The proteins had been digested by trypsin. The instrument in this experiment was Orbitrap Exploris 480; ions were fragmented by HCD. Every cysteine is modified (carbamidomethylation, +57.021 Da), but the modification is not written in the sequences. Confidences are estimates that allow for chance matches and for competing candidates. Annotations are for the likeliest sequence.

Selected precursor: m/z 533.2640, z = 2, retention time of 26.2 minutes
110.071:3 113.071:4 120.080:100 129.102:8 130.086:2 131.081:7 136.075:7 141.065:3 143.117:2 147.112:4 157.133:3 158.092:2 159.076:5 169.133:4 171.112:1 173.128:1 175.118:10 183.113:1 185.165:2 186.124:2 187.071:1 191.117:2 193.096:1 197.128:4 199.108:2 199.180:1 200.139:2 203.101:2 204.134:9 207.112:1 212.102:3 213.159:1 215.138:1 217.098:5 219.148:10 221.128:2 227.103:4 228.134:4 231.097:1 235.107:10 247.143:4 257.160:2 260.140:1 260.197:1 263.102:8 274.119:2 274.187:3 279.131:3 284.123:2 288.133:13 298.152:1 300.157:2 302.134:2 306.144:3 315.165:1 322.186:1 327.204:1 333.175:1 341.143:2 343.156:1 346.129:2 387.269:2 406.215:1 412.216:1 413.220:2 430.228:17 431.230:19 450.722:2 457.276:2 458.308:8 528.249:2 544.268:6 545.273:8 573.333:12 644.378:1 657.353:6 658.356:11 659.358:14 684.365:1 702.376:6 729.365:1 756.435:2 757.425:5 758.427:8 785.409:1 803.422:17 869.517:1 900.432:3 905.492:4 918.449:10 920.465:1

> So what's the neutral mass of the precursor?
1064.513 Da, calculated as (m/z − 1.00728) × 2.

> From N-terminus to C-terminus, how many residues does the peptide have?
The peptide has 9 residues.

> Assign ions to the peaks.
[(175.12, "y1 +R"), (274.19, "y2 +V"), (387.27, "y3 +L"), (458.31, "y4 +A"), (573.33, "y5 +D"), (702.38, "y6 +E"), (803.42, "y7 +T"), (918.45, "y8 +D"), (263.10, "b2 +FD"), (158.09, "y1-NH3"), (257.16, "y2-NH3"), (684.37, "y6-H2O"), (785.41, "y7-H2O"), (900.43, "y8-H2O"), (450.72, "y8-H2O++"), (235.11, "a2"), (159.08, "int(DA-CO)"), (185.17, "int(LV-CO)"), (187.07, "int(DA)"), (203.10, "int(TE-CO)"), (213.16, "int(LV)"), (231.10, "int(TE)"), (300.16, "int(DAL)"), (120.08, "imm. F")]

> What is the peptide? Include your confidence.
1. FDTEDALVR [0.99]

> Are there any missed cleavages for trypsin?
None.

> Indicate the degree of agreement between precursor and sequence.
The theoretical value, m/z 533.2642, yields a relative error of -0.4 ppm.